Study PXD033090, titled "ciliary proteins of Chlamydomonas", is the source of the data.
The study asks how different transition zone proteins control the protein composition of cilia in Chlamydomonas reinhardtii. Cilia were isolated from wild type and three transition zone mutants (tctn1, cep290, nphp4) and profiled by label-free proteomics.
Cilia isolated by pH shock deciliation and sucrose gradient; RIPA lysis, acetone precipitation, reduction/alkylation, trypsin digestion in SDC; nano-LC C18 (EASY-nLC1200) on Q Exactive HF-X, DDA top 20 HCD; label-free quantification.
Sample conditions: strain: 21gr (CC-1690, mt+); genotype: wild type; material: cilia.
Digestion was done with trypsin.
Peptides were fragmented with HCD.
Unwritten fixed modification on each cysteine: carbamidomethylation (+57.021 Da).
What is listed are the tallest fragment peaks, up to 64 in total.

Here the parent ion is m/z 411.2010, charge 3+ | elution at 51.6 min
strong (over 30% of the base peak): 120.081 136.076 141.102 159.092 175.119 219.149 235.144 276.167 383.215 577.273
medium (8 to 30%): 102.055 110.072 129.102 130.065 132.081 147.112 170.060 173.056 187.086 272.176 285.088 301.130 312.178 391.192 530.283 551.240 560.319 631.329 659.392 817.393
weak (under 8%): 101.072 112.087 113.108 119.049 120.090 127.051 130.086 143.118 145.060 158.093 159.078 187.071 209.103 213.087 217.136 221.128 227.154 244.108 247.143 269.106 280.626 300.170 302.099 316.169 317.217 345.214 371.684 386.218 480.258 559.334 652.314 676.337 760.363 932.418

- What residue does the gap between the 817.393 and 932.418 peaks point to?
  The match is aspartate (D): gap 115.025, residue mass 115.027.

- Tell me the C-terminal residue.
  Arginine (R).

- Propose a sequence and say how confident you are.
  {"LWDGETFAHR": "almost certain, 98%"}

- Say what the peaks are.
  120.081 (Imm-F), 159.092 (Imm-W), 383.215 (y3), 175.119 (y1), 631.329 (y5), 530.283 (y4), 312.178 (y2), 102.055 (Imm-E), 272.176 (a2), 817.393 (y7), 551.240 (y9-NH3++), 110.072 (Imm-H), 932.418 (y8), 302.099 (int. DGE), 316.169 (y5++), 300.170 (b2), 112.087 (Imm-R-NH3), 158.093 (y1-NH3), 371.684 (y6-H2O++)

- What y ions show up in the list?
  y1, y2, y3, y4, y5, y7 and y8.